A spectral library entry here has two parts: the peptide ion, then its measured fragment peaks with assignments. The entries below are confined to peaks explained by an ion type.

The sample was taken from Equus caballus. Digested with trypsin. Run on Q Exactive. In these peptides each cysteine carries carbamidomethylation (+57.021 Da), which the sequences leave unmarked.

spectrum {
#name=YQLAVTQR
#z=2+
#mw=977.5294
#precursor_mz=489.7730
#mz, relative abundance [%], ion
101.071, 3, imm. Q
112.087, 1, imm. R-NH3
136.076, 100, imm. Y
143.118, 2, internal-AV-CO
158.092, 3, y1-NH3
171.113, 2, internal-AV
175.119, 14, y1
183.113, 1, internal-VT-H2O
185.129, 3, internal-LA
201.124, 1, internal-VT
212.103, 1, internal-TQ-H2O
230.114, 6, internal-TQ
264.135, 2, a2
275.103, 8, b2-NH3
284.196, 2, internal-LAV
286.151, 5, y2-NH3
292.129, 19, b2
303.178, 2, y2
313.187, 1, internal-QLA
387.199, 6, b3-H2O
399.235, 3, y7-H2O^2
404.225, 8, y3
405.213, 1, b3
486.268, 1, y4-NH3
503.294, 9, y4
574.331, 24, y5
670.389, 1, y6-NH3
687.415, 36, y6
798.447, 8, y7-NH3
815.474, 2, y7
}
Estimated confidence: high, 99%

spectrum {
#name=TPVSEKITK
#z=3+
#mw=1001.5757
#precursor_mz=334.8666
#mz, relative abundance [%], ion
102.055, 6, imm. E
129.102, 100, y1-H2O
130.087, 20, y1-NH3
147.113, 26, y1
171.113, 11, a2
199.108, 3, b2
230.150, 7, y2-H2O
248.161, 26, y2
284.160, 4, internal-PVS
301.184, 11, y5-NH3^2
327.167, 5, internal-SEK-H2O
343.235, 3, y3-H2O
345.177, 10, internal-SEK
353.211, 11, y6^2
361.245, 14, y3
371.229, 4, internal-EKI
402.745, 6, y7^2
413.204, 5, internal-PVSE
444.245, 3, internal-VSEK
458.261, 19, internal-SEKI
489.341, 7, y4
541.299, 6, internal-PVSEK
618.383, 4, y5
705.414, 29, y6
804.483, 8, y7
}
Estimated confidence: high, 99%